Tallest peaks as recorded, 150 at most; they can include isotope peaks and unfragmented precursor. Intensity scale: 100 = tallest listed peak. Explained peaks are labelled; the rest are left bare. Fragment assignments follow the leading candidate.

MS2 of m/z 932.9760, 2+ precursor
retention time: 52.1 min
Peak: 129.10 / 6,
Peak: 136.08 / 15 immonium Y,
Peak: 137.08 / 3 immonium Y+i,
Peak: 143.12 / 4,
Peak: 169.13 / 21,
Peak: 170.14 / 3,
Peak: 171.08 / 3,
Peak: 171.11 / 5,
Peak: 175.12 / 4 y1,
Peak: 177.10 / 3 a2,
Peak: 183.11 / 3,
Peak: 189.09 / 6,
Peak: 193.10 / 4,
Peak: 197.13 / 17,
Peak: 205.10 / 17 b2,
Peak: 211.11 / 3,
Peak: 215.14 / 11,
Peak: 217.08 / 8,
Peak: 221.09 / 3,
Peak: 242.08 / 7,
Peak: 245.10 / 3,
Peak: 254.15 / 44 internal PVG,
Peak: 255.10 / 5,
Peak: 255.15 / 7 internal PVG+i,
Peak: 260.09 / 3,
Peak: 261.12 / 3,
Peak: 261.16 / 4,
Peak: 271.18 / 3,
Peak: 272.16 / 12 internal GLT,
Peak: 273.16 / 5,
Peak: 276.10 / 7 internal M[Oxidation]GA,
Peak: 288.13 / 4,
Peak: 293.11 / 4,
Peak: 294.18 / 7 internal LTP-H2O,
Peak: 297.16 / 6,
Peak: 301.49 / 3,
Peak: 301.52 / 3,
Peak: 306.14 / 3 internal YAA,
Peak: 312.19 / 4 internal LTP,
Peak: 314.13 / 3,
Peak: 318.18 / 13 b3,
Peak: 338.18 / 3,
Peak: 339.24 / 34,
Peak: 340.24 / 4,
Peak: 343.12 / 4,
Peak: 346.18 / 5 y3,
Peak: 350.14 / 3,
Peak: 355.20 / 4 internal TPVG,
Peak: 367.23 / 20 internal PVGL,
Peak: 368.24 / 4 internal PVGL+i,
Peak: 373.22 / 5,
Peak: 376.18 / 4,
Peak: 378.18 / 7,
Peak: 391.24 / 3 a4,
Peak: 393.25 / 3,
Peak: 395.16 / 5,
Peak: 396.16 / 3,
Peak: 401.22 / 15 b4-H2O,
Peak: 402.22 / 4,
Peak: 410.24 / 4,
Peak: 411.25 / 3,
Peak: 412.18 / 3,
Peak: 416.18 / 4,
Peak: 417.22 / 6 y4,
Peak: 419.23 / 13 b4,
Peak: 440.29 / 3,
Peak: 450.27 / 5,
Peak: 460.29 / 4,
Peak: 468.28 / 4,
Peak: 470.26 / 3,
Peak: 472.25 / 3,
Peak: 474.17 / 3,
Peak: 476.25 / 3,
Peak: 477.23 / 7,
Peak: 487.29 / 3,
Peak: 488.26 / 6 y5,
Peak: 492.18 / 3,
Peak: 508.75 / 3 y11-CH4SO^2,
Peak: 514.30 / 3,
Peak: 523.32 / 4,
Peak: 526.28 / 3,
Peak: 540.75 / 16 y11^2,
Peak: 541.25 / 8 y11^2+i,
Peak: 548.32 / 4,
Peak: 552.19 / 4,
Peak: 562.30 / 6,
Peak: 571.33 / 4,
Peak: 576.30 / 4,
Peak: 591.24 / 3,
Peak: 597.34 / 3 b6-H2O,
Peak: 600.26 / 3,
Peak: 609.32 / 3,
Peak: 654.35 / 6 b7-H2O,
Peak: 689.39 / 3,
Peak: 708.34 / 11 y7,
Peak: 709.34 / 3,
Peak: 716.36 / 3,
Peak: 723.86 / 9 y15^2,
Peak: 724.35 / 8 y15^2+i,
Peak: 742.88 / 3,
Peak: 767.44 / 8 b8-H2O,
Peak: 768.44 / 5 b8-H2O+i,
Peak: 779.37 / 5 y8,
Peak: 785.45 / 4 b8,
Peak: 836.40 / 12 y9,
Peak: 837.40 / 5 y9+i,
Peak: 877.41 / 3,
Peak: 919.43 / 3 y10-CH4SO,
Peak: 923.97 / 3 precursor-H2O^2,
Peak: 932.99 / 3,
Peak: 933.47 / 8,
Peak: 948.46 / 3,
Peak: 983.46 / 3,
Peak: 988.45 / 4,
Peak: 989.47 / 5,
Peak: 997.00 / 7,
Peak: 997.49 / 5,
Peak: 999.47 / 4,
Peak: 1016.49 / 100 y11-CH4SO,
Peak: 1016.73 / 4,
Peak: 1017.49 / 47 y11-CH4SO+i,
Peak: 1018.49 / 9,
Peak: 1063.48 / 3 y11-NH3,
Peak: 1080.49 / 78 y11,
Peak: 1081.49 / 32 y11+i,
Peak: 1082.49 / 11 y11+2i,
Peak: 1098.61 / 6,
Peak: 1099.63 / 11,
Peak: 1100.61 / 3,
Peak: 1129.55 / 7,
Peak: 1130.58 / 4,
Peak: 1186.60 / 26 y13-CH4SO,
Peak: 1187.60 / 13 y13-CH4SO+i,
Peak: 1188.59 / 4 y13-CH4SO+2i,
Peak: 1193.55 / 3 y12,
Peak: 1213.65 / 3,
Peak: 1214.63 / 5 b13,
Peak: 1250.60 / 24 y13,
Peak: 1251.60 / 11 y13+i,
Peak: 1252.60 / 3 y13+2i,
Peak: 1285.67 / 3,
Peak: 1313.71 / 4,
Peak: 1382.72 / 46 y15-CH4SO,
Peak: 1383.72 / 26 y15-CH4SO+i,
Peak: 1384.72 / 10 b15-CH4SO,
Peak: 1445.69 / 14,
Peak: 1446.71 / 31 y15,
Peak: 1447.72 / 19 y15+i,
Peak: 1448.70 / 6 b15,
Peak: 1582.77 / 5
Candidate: FGLTPVGLPM[Oxidation]GAGYAAGNR (prob. 99%)
Mods: oxidation on M10; Elemental formula: C83H129N23O24S; Error: +3.9 ppm; Intensity explained: 64%; Bond coverage: 14 of 18; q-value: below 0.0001; Measured neutral mass: 1863.937 Da; Order not shown by the fragments: F1-G2, P5-V6, P9-M10, G17-N18

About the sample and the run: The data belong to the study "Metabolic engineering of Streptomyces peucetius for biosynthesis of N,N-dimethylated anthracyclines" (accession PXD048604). The origin of the sample is Streptomyces peucetius subsp. caesius. The protein sample was treated with trypsin for digestion. Note that the data were acquired on Q Exactive HF with HCD fragmentation.